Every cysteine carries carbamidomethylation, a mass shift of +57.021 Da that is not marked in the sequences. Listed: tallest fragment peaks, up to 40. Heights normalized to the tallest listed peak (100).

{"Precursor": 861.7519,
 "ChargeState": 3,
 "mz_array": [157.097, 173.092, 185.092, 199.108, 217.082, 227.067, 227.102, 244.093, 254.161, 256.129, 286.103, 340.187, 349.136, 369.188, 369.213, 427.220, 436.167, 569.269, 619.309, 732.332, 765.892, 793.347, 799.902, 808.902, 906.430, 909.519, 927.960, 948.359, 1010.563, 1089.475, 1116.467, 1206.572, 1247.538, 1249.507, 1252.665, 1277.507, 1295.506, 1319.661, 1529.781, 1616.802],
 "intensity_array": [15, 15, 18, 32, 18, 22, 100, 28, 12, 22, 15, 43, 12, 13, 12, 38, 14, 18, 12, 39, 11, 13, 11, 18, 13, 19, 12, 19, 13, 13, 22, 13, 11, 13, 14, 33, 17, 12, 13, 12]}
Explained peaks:
| m/z | ion |
|---|---|
| 349.136 | y_3 |
| 436.167 | y_4 |
| 185.092 | b_2 |
| 256.129 | b_3 |
| 909.519 | b_9 |
| 1010.563 | b_10 |
| 1252.665 | b_12 |
| 1529.781 | b_14 |
| 1616.802 | b_15 |
| 808.902 | b_15++ |
| 244.093 | y_2-H2O |
| 799.902 | b_15-H2O++ |
| 927.960 | b_18-NH3++ |
| 157.097 | a_2 |
| 369.213 | int. PTGL |
| 619.309 | int. PTGLYS |
Rank 1: SPAPSTRVITNQYNSPTGLYSSEN - probable, 90%
Molecular formula: C110H171N31O41 | Theoretical neutral mass: 2582.2249 Da | Precursor mass error: +3.5 ppm | Intensity explained: 31% | Bond coverage: 9 of 23 | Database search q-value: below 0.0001 | Taxon: Mus musculus

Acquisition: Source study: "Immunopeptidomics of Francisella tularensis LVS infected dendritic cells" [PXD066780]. No protease digestion was performed before the peptides were measured. Analysis was carried out on Q Exactive.